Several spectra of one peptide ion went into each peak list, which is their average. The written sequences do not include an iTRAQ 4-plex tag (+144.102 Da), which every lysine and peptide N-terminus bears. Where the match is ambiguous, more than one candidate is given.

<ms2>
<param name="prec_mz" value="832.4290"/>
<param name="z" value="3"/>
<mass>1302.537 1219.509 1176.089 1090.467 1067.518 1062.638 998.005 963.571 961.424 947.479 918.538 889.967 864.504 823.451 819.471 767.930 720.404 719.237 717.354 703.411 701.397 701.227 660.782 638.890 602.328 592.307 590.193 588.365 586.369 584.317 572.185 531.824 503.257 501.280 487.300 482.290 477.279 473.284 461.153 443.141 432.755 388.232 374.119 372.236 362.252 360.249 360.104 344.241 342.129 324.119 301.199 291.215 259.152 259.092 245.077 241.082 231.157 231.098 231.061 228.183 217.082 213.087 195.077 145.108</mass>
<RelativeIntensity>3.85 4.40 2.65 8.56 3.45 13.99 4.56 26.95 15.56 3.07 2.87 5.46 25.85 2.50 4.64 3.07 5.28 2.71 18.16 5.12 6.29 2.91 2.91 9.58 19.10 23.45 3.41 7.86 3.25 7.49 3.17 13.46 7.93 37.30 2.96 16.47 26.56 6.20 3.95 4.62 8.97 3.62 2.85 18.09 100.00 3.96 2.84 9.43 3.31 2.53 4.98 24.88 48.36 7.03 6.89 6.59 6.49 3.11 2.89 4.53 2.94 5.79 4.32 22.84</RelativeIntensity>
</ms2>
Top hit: NIETDDEEETLVVKDDAK, 99%
Mods: only the fixed ones
Elemental formula: C97[13C]9H175N24[15N]3O41
Monoisotopic mass: 2494.2652 Da
Share of listed intensity explained: 90%
Fragment matches: 362.252 = y2; 259.152 = b1; 501.280 = b3; 963.571 = y6; 477.279 = y3; 864.504 = y5; 291.215 = y1; 592.307 = y4; 145.108 = cleaved tag; 602.328 = b4; 717.354 = b5; 372.236 = b2; 482.290 = y6^2+; 961.424 = b7; 1062.638 = y7; 531.824 = y7^2+; 638.890 = y9^2+; 344.241 = a2; 432.755 = y5^2+; 1090.467 = b8; 503.257 = int(KDD); 588.365 = y8^2+; 584.317 = b4-H2O; 259.092 = int(EE); 245.077 = int(DE); 241.082 = int(EE-H2O); 231.157 = a1; 473.284 = a3; 213.087 = int(ET-H2O); 889.967 = y13^2+; 703.411 = y10^2+; 998.005 = y15^2+; 1219.509 = b9; 461.153 = int(ETDD); 1302.537 = b10-H2O; 388.232 = int(KD); 1067.518 = b16^2+; 586.369 = int(VVKD); 231.098 = int(ET); 767.930 = y11^2+; 947.479 = y14^2+; 487.300 = int(VKD); 217.082 = int(TD); 231.061 = int(DD); 374.119 = int(DEE); 360.104 = int(DDE); 823.451 = y12-H2O^2+

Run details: Sample species: Plasmodium falciparum. These are HCD spectra.